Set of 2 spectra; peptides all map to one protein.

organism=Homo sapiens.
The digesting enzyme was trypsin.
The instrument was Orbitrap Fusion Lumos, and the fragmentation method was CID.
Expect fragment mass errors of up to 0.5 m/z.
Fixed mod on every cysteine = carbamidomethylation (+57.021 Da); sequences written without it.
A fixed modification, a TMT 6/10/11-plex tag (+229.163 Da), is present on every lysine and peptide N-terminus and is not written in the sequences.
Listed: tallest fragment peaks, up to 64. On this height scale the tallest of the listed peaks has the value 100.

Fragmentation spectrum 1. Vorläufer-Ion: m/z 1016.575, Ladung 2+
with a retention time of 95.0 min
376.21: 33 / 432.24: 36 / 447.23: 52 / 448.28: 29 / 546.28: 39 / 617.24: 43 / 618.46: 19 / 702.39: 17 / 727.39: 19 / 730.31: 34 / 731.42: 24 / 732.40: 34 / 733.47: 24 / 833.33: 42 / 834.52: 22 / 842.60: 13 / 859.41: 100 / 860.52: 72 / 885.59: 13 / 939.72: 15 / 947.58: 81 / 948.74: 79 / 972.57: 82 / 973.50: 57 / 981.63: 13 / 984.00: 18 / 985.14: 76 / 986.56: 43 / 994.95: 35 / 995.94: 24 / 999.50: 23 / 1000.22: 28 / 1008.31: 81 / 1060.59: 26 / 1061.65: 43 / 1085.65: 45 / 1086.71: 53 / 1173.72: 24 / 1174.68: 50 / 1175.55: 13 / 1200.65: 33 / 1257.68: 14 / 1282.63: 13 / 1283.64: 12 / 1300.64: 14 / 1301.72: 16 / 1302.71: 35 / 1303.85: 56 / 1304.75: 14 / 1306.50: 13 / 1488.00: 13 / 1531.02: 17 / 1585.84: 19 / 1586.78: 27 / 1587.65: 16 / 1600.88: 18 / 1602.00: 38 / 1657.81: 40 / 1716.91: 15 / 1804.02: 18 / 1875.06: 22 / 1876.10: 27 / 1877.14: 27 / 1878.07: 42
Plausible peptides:
#1 SDANLELINTWVAK (confidence 99%)
Peak labels:
376.21: 33 [y1] / 432.24: 36 [b2] / 447.23: 52 [y2] / 448.28: 29 [?] / 546.28: 39 [y3] / 617.24: 43 [b4] / 618.46: 19 [?] / 702.39: 17 [a5] / 727.39: 19 [?] / 730.31: 34 [b5] / 731.42: 24 [?] / 732.40: 34 [y4] / 733.47: 24 [?] / 833.33: 42 [y5] / 834.52: 22 [y5 13C] / 842.60: 13 [?] / 859.41: 100 [b6] / 860.52: 72 [?] / 885.59: 13 [?] / 939.72: 15 [?] / 947.58: 81 [y6] / 948.74: 79 [?] / 972.57: 82 [b7] / 973.50: 57 [b7 13C] / 981.63: 13 [?] / 984.00: 18 [?] / 985.14: 76 [?] / 986.56: 43 [?] / 994.95: 35 [?] / 995.94: 24 [?] / 999.50: 23 [?] / 1000.22: 28 [?] / 1008.31: 81 [?] / 1060.59: 26 [y7] / 1061.65: 43 [?] / 1085.65: 45 [b8] / 1086.71: 53 [?] / 1173.72: 24 [y8] / 1174.68: 50 [?] / 1175.55: 13 [?] / 1200.65: 33 [?] / 1257.68: 14 [?] / 1282.63: 13 [b10-H2O] / 1283.64: 12 [?] / 1300.64: 14 [b10] / 1301.72: 16 [?] / 1302.71: 35 [y9] / 1303.85: 56 [?] / 1304.75: 14 [?] / 1306.50: 13 [?] / 1488.00: 13 [?] / 1531.02: 17 [?] / 1585.84: 19 [b12] / 1586.78: 27 [?] / 1587.65: 16 [?] / 1600.88: 18 [y12] / 1602.00: 38 [?] / 1657.81: 40 [?] / 1716.91: 15 [?] / 1804.02: 18 [?] / 1875.06: 22 [?] / 1876.10: 27 [?] / 1877.14: 27 [?] / 1878.07: 42 [?]

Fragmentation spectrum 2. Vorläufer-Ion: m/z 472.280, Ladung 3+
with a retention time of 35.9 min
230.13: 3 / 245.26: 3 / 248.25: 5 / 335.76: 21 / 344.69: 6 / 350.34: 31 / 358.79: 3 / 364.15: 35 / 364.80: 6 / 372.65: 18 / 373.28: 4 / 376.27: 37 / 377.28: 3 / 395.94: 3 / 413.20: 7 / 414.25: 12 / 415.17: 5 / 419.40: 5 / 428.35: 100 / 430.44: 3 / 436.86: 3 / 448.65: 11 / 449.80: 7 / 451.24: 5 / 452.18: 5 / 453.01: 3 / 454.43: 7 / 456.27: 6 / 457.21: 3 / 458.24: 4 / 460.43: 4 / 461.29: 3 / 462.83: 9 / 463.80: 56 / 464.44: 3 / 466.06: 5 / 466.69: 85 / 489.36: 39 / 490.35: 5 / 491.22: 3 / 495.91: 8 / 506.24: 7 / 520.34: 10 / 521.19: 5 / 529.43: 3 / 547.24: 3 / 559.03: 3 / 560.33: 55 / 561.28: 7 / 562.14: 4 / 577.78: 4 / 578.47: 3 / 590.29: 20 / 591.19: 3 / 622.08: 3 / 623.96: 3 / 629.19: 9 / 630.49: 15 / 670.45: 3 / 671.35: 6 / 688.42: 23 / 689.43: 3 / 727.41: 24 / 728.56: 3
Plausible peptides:
#1 TCVHQALK (confidence 99%)
Peak labels:
230.13: 3 [?] / 245.26: 3 [?] / 248.25: 5 [?] / 335.76: 21 [?] / 344.69: 6 [y4^2] / 350.34: 31 [?] / 358.79: 3 [?] / 364.15: 35 [b4^2] / 364.80: 6 [?] / 372.65: 18 [?] / 373.28: 4 [?] / 376.27: 37 [y1] / 377.28: 3 [y1 13C] / 395.94: 3 [?] / 413.20: 7 [y5^2] / 414.25: 12 [?] / 415.17: 5 [?] / 419.40: 5 [?] / 428.35: 100 [b5^2] / 430.44: 3 [?] / 436.86: 3 [?] / 448.65: 11 [?] / 449.80: 7 [?] / 451.24: 5 [?] / 452.18: 5 [?] / 453.01: 3 [?] / 454.43: 7 [?] / 456.27: 6 [?] / 457.21: 3 [?] / 458.24: 4 [?] / 460.43: 4 [?] / 461.29: 3 [?] / 462.83: 9 [y6^2] / 463.80: 56 [b6^2] / 464.44: 3 [?] / 466.06: 5 [?] / 466.69: 85 [?] / 489.36: 39 [y2] / 490.35: 5 [y2 13C] / 491.22: 3 [?] / 495.91: 8 [?] / 506.24: 7 [?] / 520.34: 10 [b7^2] / 521.19: 5 [?] / 529.43: 3 [?] / 547.24: 3 [?] / 559.03: 3 [?] / 560.33: 55 [y3] / 561.28: 7 [y3 13C] / 562.14: 4 [?] / 577.78: 4 [?] / 578.47: 3 [?] / 590.29: 20 [b3] / 591.19: 3 [b3 13C] / 622.08: 3 [?] / 623.96: 3 [?] / 629.19: 9 [?] / 630.49: 15 [?] / 670.45: 3 [?] / 671.35: 6 [?] / 688.42: 23 [y4] / 689.43: 3 [y4 13C] / 727.41: 24 [b4] / 728.56: 3 [b4 13C]

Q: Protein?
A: Plasma protease C1 inhibitor (SERPING1, P05155).

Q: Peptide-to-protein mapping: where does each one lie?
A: TCVHQALK (204-211), SDANLELINTWVAK (255-268).

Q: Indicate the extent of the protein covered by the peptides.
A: Sequence coverage is 4% (22 of 500 residues).